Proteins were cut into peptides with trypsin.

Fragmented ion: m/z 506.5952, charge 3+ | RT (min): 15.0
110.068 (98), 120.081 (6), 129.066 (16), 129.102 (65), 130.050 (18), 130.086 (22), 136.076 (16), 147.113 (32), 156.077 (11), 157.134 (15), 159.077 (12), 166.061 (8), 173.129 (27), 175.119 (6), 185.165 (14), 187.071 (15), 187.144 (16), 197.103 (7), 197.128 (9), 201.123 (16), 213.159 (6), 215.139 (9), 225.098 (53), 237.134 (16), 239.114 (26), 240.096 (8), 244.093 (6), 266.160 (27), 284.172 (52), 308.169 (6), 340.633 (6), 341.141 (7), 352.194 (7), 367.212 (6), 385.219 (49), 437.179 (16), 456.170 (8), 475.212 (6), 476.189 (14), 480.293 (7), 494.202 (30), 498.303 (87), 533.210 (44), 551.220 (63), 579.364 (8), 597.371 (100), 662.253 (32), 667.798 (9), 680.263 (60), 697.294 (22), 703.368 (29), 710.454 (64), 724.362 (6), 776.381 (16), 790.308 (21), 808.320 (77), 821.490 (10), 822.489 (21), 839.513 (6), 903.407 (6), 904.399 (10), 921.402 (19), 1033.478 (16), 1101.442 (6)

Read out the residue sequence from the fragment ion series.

The precursor sits at m/z 506.5952 with charge 3+, so the neutral mass is 1516.764 Da.

y ions read from the C-terminal end; the starting point is water plus a proton (19.018):
y1 147.113: +128.095 = K
y2 284.172: +137.059 = H
y3 385.219: +101.047 = T
y4 498.303: +113.084 = L/I
y5 597.371: +99.068 = V
y6 710.454: +113.083 = L/I
Step from the final y ion to the whole peptide (MH+): 807.32 = a stretch that the mass alone does not identify

b series, N-terminal residue first, counted from a proton (1.007):
b2 225.098: +224.091 = a gap consistent with H + S
b4 437.179: +212.081 = a gap consistent with D + P
b5 494.202: +57.023 = G
b6 551.220: +57.018 = G
b7 680.263: +129.043 = E
b8 808.320: +128.057 = Q
b9 921.402: +113.082 = L/I

These steps get as far as [224.091][212.081]GGEQLVLTHK, leaving the gaps open. Read L as L or I.

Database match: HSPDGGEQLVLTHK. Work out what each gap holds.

HS accounts for the 224.091 gap (calc. 224.091).
PD accounts for the 212.081 gap (calc. 212.080).
Total: 1516.763 Da calculated, 1516.764 Da from the precursor.

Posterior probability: 99%
Assigned peaks:
m/z 597.37: y5
m/z 498.30: y4
m/z 808.32: b8
m/z 129.10: y1-H2O
m/z 710.45: y6
m/z 551.22: b6
m/z 680.26: b7
m/z 225.10: b2
m/z 284.17: y2
m/z 385.22: y3
m/z 533.21: b6-H2O
m/z 147.11: y1
m/z 662.25: b7-H2O
m/z 494.20: b5
m/z 266.16: y2-H2O
m/z 239.11: internal-TH
m/z 130.09: y1-NH3
m/z 790.31: b8-H2O
m/z 921.40: b9
m/z 187.14: internal-LT-CO
m/z 437.18: b4
m/z 187.07: internal-GE
m/z 185.17: internal-LV-CO
m/z 476.19: b5-H2O
m/z 159.08: internal-GE-CO
m/z 821.49: y7-NH3
m/z 215.14: internal-LT
m/z 197.13: internal-LT-H2O
m/z 456.17: internal-PDGGE
m/z 579.36: y5-H2O
m/z 480.29: y4-H2O
m/z 197.10: a2
m/z 244.09: internal-GGE
m/z 367.21: y3-H2O
m/z 213.16: internal-LV
m/z 340.63: b7^2